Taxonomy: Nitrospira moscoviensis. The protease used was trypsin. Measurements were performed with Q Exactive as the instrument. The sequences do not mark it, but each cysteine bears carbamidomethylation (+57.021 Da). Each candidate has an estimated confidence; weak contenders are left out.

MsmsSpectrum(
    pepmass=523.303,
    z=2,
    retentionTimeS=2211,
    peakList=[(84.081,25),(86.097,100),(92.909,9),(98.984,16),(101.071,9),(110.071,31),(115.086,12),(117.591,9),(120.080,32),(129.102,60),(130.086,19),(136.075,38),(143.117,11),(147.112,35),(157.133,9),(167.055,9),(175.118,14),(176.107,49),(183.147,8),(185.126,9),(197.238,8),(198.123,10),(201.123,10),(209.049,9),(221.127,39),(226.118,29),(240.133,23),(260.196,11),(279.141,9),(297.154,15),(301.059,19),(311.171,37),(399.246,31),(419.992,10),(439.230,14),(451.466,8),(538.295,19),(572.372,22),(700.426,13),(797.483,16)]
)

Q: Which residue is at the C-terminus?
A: K, lysine.

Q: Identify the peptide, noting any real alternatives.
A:
* FTPQAAAVIK (prob. 99%)

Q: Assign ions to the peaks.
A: y1+ +K = 147.112, y2+ +I = 260.196, y6+ = 572.372, y7+ +Q = 700.426, y8+ +P = 797.483, y8++ = 399.246, y1-H2O+ = 129.102, y1-NH3+ = 130.086, a2+ = 221.127, internal PQA = 297.154, internal PQAAA = 439.230, internal PQAAAV = 538.295, immonium K-NH3 = 84.081, immonium L/I = 86.097, immonium Q = 101.071, immonium F = 120.080

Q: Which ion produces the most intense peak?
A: m/z: 86.097 | Ion: immonium L/I | Description: the immonium ion of leucine or isoleucine

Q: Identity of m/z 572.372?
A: Peak at m/z 572.372, assigned y6+: the last 6 residues (AAAVIK), charge 1+.

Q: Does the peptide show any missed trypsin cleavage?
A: Zero missed sites.